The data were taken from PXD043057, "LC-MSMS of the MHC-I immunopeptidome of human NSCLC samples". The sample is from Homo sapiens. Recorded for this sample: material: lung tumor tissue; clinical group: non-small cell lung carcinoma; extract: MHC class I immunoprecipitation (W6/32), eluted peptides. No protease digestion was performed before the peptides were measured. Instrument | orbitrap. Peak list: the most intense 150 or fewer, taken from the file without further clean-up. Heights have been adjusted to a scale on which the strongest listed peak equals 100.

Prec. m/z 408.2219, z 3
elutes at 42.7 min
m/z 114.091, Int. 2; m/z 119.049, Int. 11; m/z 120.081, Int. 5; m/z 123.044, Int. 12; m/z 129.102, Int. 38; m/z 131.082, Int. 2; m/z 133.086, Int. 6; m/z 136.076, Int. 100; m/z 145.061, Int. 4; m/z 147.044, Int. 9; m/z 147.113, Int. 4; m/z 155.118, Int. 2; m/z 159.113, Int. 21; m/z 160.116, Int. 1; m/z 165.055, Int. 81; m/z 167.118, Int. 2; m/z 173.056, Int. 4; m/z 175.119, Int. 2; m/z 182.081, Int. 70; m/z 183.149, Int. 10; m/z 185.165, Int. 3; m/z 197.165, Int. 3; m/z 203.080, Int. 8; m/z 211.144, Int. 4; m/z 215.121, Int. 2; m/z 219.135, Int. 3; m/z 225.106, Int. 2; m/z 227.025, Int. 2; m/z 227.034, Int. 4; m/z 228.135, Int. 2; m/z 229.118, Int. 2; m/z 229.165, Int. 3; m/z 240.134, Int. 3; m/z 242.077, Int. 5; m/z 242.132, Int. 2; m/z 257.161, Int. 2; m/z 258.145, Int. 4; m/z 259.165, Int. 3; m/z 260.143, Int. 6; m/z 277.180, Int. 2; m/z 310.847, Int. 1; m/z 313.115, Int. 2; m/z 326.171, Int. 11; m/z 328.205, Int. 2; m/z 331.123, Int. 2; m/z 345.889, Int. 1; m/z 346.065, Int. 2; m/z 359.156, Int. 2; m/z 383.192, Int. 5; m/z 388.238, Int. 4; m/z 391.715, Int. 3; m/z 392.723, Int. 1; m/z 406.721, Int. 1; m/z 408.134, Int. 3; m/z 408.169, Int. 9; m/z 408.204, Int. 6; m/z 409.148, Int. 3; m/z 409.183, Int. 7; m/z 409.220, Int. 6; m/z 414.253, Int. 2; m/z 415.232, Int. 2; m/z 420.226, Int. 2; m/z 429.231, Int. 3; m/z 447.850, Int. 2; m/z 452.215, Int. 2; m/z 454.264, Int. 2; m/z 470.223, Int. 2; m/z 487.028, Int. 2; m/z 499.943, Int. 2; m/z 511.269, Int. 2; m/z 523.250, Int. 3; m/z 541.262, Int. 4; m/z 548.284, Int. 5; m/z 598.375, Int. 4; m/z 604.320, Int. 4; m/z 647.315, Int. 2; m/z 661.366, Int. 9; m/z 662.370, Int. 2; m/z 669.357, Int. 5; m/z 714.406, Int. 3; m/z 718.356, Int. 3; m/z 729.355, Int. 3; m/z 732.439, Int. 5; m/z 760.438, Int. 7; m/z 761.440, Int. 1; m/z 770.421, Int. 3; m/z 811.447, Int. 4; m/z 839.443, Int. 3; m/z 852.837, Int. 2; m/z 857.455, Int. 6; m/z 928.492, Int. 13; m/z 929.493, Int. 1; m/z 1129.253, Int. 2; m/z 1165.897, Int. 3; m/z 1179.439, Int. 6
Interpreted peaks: 182.081 = y1 +Y; 260.143 = b2 +KM; 388.238 = b3 +K; 598.375 = b5 +PL; 770.421 = b7 +DG; 857.455 = b8 +S; 429.231 = b8^2+; 928.492 = b9 +A; 242.132 = b2-H2O; 839.443 = b8-H2O; 420.226 = b8-H2O^2+; 326.171 = internal PLD; 331.123 = internal DGSA; 383.192 = internal PLDG; 454.264 = internal KPLD; 470.223 = internal PLDGS; 541.262 = internal PLDGSA; 136.076 = Y immonium; 929.493 = b9 iso1
Peptide: KMKPLDGSALY
ID confidence: 99%
Also possible: none found
Mods: none
Source protein: Collagen alpha-3(VI) chain (COL6A3, P12111)
Position in protein: 514-524
Precursor neutral mass: 1221.644 Da
Order not fixed by the main ion series: K1-M2, P4-L5, D6-G7